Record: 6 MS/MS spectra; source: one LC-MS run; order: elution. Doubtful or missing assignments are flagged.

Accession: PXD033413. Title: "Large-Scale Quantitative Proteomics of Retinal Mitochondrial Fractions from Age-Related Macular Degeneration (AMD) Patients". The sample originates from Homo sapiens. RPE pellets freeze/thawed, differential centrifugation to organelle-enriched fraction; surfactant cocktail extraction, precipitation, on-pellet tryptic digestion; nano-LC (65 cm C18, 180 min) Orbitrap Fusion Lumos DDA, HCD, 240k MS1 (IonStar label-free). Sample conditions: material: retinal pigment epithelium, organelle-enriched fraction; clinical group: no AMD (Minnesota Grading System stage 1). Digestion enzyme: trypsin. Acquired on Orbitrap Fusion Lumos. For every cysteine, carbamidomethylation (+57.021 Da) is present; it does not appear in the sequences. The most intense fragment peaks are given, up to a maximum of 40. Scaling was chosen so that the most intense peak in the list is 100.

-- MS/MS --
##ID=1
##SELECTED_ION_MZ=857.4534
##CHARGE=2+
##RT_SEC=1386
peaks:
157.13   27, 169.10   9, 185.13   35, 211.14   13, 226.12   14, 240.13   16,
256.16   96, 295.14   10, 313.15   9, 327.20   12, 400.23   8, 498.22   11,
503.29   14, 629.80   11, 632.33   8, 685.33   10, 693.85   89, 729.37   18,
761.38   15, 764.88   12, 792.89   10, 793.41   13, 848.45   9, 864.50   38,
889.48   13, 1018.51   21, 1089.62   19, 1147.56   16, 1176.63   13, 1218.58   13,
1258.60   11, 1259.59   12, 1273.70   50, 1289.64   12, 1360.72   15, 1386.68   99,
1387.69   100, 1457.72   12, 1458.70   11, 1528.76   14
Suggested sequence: AGPQSPSPGAPPAAKPARG
How sure: 90%
Mods: none
Stretches of unproven order: A1-G2, P8-A10, P11-K15, P16-G19
Peak annotations: {"1273.70": "y14", "864.50": "y9", "1089.62": "y12", "1360.72": "y15", "226.12": "b3", "793.41": "y17^2+", "1176.63": "y13", "848.45": "precursor-H2O^2+", "400.23": "y4"}
Likely co-fragmented peptide: ALAAPAAEEKEEAREK, charge 2, m/z 856.94; its peaks: b2 185.13, b3 256.16, y4 503.29, y5 632.33, y6 761.38, y8 1018.51, y9 1147.56, y12 1386.68, y13 1457.72, y14 1528.76

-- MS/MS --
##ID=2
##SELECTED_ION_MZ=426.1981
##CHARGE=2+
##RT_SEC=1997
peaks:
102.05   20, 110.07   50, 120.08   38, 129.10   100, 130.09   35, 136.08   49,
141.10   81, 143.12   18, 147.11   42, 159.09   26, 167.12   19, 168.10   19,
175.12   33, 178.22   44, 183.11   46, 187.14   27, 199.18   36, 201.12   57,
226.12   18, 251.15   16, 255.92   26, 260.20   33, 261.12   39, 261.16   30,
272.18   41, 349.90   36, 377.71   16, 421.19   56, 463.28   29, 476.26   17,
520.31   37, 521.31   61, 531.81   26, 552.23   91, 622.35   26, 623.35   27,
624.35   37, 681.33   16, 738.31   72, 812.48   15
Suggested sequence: IWMCGGK
How sure: 99%
Mods: only the fixed ones
Stretches of unproven order: none
Peak annotations: {"129.10": "y1-H2O", "552.23": "y5", "738.31": "y6", "421.19": "y4", "147.11": "y1", "272.18": "a2", "130.09": "y1-NH3", "261.16": "y3", "159.09": "Imm-W"}

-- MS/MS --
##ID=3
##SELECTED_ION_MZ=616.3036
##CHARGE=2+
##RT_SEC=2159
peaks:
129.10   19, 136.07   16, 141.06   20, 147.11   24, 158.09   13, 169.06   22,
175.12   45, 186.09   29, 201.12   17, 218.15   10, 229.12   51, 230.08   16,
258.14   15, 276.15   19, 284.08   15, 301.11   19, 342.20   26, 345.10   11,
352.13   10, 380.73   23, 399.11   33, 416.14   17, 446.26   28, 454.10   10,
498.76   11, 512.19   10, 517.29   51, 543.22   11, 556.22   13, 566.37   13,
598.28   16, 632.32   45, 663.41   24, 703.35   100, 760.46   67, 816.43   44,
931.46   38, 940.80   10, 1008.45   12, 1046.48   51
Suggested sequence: no reliable match

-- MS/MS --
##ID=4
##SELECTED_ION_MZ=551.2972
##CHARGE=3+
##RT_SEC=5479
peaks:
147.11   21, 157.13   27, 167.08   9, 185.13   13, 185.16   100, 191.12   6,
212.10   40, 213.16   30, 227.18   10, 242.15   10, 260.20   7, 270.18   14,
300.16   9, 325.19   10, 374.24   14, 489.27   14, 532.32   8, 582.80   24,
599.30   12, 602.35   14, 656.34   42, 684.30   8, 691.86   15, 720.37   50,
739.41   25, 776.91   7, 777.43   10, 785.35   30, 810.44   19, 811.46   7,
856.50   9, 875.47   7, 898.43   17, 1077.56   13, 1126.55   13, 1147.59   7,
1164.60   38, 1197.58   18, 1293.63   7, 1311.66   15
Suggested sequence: no confident match

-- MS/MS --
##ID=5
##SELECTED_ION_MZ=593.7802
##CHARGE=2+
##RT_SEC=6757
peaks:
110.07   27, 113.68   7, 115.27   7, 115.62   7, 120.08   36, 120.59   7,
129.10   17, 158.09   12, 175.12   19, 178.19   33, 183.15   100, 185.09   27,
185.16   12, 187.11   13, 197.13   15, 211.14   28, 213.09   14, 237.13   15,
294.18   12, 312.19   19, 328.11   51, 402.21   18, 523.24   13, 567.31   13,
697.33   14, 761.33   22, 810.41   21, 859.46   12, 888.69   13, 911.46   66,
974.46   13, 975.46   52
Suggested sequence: no confident match

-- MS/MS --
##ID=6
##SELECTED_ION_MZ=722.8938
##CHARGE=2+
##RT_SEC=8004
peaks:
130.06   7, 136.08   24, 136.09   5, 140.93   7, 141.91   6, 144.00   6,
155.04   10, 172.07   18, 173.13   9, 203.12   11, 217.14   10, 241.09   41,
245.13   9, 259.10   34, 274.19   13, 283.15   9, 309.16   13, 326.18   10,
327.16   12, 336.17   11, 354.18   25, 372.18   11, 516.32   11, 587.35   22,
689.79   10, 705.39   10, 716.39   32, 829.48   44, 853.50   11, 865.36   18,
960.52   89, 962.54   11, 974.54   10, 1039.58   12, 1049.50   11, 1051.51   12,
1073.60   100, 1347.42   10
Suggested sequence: GNSIIMLEALERV
How sure: 99%
Mods: none
Stretches of unproven order: G1-N2, L10-E11, R12-V13
Peak annotations: {"1073.60": "y9", "960.52": "y8", "829.48": "y7", "241.09": "b3-H2O", "259.10": "b3", "716.39": "y6", "354.18": "b4-H2O", "587.35": "y5", "172.07": "b2", "274.19": "y2", "516.32": "y4", "372.18": "b4", "217.14": "internal IM-CO", "155.04": "b2-NH3", "245.13": "internal IM"}